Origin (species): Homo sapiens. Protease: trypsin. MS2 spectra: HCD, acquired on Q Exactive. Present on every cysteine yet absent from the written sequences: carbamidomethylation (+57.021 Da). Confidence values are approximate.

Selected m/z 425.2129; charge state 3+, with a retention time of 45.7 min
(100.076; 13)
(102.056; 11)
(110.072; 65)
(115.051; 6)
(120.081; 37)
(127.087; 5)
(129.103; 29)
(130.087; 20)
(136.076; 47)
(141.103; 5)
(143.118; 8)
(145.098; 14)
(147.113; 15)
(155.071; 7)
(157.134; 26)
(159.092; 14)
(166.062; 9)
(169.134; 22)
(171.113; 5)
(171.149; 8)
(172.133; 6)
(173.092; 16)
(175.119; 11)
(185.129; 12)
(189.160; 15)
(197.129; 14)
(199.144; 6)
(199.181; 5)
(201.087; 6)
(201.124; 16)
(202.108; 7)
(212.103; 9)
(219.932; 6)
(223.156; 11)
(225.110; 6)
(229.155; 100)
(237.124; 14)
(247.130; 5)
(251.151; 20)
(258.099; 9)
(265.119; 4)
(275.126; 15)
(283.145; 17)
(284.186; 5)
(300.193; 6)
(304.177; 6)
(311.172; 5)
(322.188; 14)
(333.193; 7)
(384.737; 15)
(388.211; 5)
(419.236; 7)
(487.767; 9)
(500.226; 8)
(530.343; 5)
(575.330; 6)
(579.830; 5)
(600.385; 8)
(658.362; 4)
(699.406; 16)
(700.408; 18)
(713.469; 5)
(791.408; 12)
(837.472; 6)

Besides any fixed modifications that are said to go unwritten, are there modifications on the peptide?
Yes, the peptide carries a diglycine remnant of ubiquitin on K7.

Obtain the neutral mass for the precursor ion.
Multiplying (m/z − 1.00728) by 3 gives a neutral mass of 1272.617 Da.

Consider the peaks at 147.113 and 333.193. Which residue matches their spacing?
The separation is 186.080, consistent with tryptophan (W) at residue mass 186.079.

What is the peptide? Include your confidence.
ATYFSEK[GG]WK (very strong, 99%)

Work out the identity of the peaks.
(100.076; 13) none
(102.056; 11) imm E
(110.072; 65) none
(115.051; 6) none
(120.081; 37) imm F
(127.087; 5) none
(129.103; 29) y1-H2O
(130.087; 20) y1-NH3
(136.076; 47) imm Y
(141.103; 5) none
(143.118; 8) none
(145.098; 14) a2
(147.113; 15) y1
(155.071; 7) none
(157.134; 26) none
(159.092; 14) imm W
(166.062; 9) none
(169.134; 22) none
(171.113; 5) none
(171.149; 8) none
(172.133; 6) none
(173.092; 16) b2
(175.119; 11) none
(185.129; 12) none
(189.160; 15) none
(197.129; 14) none
(199.144; 6) none
(199.181; 5) none
(201.087; 6) none
(201.124; 16) none
(202.108; 7) none
(212.103; 9) none
(219.932; 6) none
(223.156; 11) none
(225.110; 6) none
(229.155; 100) none
(237.124; 14) none
(247.130; 5) none
(251.151; 20) none
(258.099; 9) none
(265.119; 4) none
(275.126; 15) none
(283.145; 17) none
(284.186; 5) none
(300.193; 6) none
(304.177; 6) none
(311.172; 5) none
(322.188; 14) none
(333.193; 7) y2
(384.737; 15) none
(388.211; 5) none
(419.236; 7) none
(487.767; 9) none
(500.226; 8) none
(530.343; 5) none
(575.330; 6) y3
(579.830; 5) none
(600.385; 8) none
(658.362; 4) none
(699.406; 16) none
(700.408; 18) none
(713.469; 5) none
(791.408; 12) y5
(837.472; 6) none

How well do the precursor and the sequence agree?
Against the calculated m/z of 425.2119, the error is +2.3 ppm.

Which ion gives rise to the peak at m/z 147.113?
The peak at m/z 147.113 is assigned to y1, which represents the last residue (K), charge 1+.

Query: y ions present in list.
y1, y2, y3 and y5.

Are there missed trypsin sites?
None were missed.